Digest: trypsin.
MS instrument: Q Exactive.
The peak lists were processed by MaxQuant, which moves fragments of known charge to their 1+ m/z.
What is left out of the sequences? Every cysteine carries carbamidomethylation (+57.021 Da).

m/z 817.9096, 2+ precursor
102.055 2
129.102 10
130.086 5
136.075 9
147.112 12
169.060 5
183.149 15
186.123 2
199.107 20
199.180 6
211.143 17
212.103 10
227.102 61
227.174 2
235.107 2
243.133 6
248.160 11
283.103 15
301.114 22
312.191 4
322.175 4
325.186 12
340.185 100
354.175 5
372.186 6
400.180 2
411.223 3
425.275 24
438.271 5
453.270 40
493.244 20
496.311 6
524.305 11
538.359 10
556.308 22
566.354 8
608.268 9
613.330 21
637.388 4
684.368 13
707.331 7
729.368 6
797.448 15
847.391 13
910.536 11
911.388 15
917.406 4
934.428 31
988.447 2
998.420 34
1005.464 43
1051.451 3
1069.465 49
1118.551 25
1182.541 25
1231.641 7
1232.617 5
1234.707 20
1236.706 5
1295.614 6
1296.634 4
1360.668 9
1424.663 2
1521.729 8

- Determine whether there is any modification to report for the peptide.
  Yes, this peptide carries oxidation on M9.

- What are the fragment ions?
  imm. E 102.055, y1-H2O 129.102, y1-NH3 130.086, y1 147.112, a2 183.149, int. PE-CO 199.107, int. LL-CO 199.180, b2 211.143, int. PE 227.102, int. LL 227.174, int. EL 243.133, y2 248.160, a3 312.191, b3-H2O 322.175, b3 340.185, a4 425.275, b4 453.270, y4 493.244, int. PELLA 524.305, a5 538.359, b5 566.354, y5 608.268, b6 637.388, y6 707.331, y8-CH4SO 847.391, y8 911.388, y9-CH4SO 934.428, y9 998.420, y10-CH4SO 1005.464, y10-H2O 1051.451, y10 1069.465, y11-CH4SO 1118.551, y11 1182.541, y12 1295.614, y13-CH4SO 1360.668, y13 1424.663, y14 1521.729

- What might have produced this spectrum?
  1. IPELLASGM[Oxidation]VDNMTK	99%

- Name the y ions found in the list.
  y1, y2, y4, y5, y6, y8, y9, y10, y11, y12, y13 and y14.

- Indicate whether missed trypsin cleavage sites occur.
  No missed cleavages.

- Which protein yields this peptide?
  Leukocyte elastase inhibitor (SERPINB1, P30740), residues 144 to 158.